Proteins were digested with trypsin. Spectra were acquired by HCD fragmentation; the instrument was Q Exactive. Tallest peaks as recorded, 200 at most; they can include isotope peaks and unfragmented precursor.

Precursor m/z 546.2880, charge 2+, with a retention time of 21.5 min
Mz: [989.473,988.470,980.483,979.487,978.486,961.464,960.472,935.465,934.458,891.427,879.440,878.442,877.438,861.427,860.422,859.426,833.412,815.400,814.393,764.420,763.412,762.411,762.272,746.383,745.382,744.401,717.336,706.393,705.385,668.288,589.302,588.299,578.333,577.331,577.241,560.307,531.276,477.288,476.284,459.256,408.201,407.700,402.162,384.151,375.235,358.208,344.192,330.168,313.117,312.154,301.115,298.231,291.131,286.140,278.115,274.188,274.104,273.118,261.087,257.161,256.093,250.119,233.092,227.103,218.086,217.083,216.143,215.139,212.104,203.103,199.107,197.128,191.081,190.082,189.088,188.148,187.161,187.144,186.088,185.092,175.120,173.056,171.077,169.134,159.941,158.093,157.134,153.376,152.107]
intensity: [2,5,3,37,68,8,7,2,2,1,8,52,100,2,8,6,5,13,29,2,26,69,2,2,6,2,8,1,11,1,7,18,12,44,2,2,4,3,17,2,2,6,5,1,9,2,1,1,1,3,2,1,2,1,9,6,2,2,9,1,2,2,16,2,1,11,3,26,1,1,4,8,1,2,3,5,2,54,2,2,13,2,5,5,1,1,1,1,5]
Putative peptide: ITDGQTTTVR
Chance of being right: 0.99
Alternatives: none
Chemical formula: C44H78N14O18
Calculated monoisotopic mass: 1090.5619 Da
Mass error: -0.4 ppm
Bonds covered: 9 of 9
Stretches of unproven order: none
Annotation: 877.438 [y8], 762.411 [y7], 978.486 [y9], 187.144 [a2], 878.442 [y8 isotope], 577.331 [y5], 979.487 [y9 isotope], 215.139 [b2], 763.412 [y7 isotope], 476.284 [y4], 175.120 [y1], 578.333 [y5 isotope], 217.083 [int(TD)], 705.385 [y6], 375.235 [y3], 860.422 [y8-NH3], 961.464 [y9-NH3], 717.336 [b7], 197.128 [b2-H2O], 879.440 [y8 2nd isotope], 960.472 [y9-H2O], 745.382 [y7-NH3], 859.426 [y8-H2O], 274.188 [y2], 188.148 [a2 isotope], 402.162 [int(TDGQ)], 312.154 [b3-H2O], 189.088 [int(TD-CO)], 216.143 [b2 isotope], 980.483 [y9 2nd isotope], 477.288 [y4 isotope], 861.427 [y8-NH3 isotope], 764.420 [y7 2nd isotope], 256.093 [int(TDG-H2O)], 301.115 [int(DGQ)], 186.088 [int(GQ)], 746.383 [y7-NH3 isotope], 185.092 [int(TT-H2O)], 173.056 [int(DG)], 274.104 [int(TDG)], 744.401 [y7-H2O], 459.256 [y4-NH3], 358.208 [y3-NH3], 560.307 [y5-NH3], 706.393 [y6 isotope], 158.093 [y1-NH3], 257.161 [y2-NH3], 330.168 [b3], 344.192 [y6-H2O++], 203.103 [int(TT)], 218.086 [int(TD) isotope]